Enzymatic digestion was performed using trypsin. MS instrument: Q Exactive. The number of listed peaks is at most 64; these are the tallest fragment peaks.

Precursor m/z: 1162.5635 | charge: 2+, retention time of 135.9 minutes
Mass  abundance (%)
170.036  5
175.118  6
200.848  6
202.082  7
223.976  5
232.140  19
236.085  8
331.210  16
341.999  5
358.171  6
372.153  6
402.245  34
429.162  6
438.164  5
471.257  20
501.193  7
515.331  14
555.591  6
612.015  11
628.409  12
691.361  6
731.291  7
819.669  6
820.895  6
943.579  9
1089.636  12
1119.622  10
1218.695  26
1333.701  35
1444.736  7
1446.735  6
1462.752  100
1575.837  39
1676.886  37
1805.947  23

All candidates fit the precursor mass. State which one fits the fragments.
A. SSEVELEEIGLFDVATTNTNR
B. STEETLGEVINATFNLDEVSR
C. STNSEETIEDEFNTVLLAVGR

C

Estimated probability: 0.99
Marked peaks: 1462.752 (y13), 1575.837 (y14), 1676.886 (y15), 1333.701 (y12), 402.245 (y4), 1218.695 (y11), 1805.947 (y16), 232.140 (y2), 331.210 (y3), 515.331 (y5), 628.409 (y6), 1089.636 (y10), 501.193 (b5-H2O), 1444.736 (y13-H2O), 731.291 (b7-H2O), 202.082 (internal NS), 175.118 (y1), 372.153 (b4-H2O)